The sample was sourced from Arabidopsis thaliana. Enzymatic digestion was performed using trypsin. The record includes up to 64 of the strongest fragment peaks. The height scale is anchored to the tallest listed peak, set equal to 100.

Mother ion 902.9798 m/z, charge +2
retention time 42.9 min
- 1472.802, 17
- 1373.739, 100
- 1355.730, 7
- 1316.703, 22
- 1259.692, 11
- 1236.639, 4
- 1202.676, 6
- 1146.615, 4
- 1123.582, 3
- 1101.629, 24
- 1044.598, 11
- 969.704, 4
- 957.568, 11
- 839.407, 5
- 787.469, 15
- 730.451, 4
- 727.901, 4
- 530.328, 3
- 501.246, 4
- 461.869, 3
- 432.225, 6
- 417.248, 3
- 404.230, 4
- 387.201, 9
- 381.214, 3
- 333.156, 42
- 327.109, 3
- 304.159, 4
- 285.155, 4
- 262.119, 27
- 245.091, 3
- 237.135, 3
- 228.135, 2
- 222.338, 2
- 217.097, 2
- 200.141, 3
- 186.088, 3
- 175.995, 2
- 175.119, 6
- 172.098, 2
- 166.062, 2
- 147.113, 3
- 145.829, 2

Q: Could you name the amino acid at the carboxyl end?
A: Arginine, written R.

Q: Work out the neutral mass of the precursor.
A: 1803.945 Da, the result of (m/z minus 1.00728) times 2.

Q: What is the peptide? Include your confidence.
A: FNAVGGGTGSGLGSLLLER
P(correct): 0.99

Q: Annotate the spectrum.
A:
- 1373.739: y15
- 333.156: b3
- 262.119: b2
- 1101.629: y11
- 1316.703: y14
- 1472.802: y16
- 787.469: y7
- 957.568: y9
- 1259.692: y13
- 1044.598: y10
- 1355.730: y15-H2O
- 175.119: y1
- 1202.676: y12
- 432.225: b4
- 404.230: a4
- 730.451: y6
- 304.159: y2
- 285.155: internal NAV
- 727.901: y16-H2O++
- 417.248: y3
- 530.328: y4
- 245.091: b2-NH3
- 186.088: internal NA
- 228.135: internal AVG

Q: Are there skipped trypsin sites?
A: No site was missed.

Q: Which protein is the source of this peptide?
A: Tubulin alpha-2 chain (TUBA2, B9DGT7), residues 138 to 156; it is shared, with other genes numbering 7.

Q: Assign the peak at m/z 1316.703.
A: The peak at m/z 1316.703 is assigned to y14, which represents the last 14 residues (GGTGSGLGSLLLER), charge 1+.